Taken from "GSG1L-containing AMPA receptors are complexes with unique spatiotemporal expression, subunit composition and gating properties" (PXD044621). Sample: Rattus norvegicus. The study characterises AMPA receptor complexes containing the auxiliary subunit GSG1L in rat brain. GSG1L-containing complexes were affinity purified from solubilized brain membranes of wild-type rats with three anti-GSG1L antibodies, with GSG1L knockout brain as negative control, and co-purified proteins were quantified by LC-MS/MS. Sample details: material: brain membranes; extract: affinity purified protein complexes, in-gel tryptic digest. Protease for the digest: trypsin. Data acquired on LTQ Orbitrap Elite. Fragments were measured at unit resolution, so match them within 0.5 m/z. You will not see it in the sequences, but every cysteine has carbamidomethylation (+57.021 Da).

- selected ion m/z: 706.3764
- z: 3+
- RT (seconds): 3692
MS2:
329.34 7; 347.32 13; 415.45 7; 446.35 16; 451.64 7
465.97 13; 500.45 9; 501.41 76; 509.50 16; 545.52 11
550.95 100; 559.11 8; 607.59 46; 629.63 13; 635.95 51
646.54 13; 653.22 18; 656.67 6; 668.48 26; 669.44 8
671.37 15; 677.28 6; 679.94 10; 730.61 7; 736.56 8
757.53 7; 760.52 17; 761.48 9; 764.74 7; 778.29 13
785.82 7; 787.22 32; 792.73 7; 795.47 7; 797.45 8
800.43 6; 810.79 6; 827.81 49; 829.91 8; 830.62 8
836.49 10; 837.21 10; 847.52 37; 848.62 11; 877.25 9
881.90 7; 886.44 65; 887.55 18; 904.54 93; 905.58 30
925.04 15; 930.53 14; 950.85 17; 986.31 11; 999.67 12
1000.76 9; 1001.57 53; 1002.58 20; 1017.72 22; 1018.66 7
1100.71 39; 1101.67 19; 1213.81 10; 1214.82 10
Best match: [Formyl]-ELKESAPFAVIGSNTVVEAK
Estimated probability: 0.35
Other contenders: ELKES[Formyl]APFAVIGSNTVVEAK (confidence 0.30)
The fragments leave the site open.
Annotated peaks under the best match:
550.95 b10++
904.54 y9
501.41 b9++
886.44 b17++
1001.57 b9
635.95 b12++
607.59 b11++
1100.71 b10
847.52 y8
787.22 b15++
905.58 y9 isotope
1017.72 y10
1002.58 b9 isotope
1101.67 b10 isotope
950.85 b18++
760.52 y7
446.35 y4
509.50 y10++
930.53 b8
465.97 b8++
347.32 y3
646.54 y6
848.62 y8 isotope
545.52 y5
986.31 b19++
1213.81 b11
836.49 b16++
761.48 y7 isotope
877.25 b17-H2O++
559.11 y11++
736.56 b14++
795.47 y16++
1018.66 y10 isotope
329.34 y3-H2O